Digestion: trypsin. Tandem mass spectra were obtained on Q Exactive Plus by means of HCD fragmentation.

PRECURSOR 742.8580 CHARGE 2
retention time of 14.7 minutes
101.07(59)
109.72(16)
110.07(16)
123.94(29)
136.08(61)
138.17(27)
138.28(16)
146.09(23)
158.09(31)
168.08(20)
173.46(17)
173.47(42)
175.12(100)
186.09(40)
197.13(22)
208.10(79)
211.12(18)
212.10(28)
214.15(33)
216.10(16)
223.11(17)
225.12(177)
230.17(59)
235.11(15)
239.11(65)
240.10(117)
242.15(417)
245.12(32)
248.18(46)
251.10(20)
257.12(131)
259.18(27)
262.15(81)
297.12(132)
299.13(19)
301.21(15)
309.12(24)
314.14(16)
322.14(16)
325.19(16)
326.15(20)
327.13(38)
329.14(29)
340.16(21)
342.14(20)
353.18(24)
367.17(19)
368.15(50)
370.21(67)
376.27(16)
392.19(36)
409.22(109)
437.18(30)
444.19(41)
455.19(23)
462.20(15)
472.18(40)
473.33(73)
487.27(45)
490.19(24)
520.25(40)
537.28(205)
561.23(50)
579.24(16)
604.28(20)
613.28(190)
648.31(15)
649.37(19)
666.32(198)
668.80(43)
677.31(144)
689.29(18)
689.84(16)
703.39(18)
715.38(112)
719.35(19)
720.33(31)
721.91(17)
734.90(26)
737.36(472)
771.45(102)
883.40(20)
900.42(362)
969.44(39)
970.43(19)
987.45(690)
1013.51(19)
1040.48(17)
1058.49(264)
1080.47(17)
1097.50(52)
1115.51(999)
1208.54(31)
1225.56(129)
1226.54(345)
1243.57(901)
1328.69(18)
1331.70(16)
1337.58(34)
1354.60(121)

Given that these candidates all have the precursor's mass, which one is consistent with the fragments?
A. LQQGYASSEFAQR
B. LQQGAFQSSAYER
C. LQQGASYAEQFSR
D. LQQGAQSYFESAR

LQQGASYAEQFSR, candidate C.

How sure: confident
Peak labels:
y10+ 1115.51
y11+ 1243.57
y8+ 987.45
y6+ 737.36
b2+ 242.15
y7+ 900.42
y11-NH3+ 1226.54
y9+ 1058.49
y4+ 537.28
y5+ 666.32
y11-H2O++ 613.28
b2-NH3+ 225.12
y12-H2O++ 677.31
internal QQ 257.12
y11-H2O+ 1225.56
y12-NH3+ 1354.60
y3+ 409.22
y1+ 175.12
y2+ 262.15
b3+ 370.21
imm. Y 136.08
imm. Q 101.07
y10-H2O+ 1097.50
y4-NH3+ 520.25
internal QG 186.09
y8-H2O+ 969.44
y3-NH3+ 392.19
a2+ 214.15
y2-NH3+ 245.12
y1-NH3+ 158.09
y6-NH3+ 720.33
internal AEQ 329.14
b3-NH3+ 353.18
internal SY 251.10
y7-NH3+ 883.40
y8-NH3+ 970.43
y6-H2O+ 719.35
internal SY-CO 223.11
y9-H2O+ 1040.48
internal ASY 322.14
internal GAS 216.10
internal QQG 314.14
y5-H2O+ 648.31
internal YA 235.11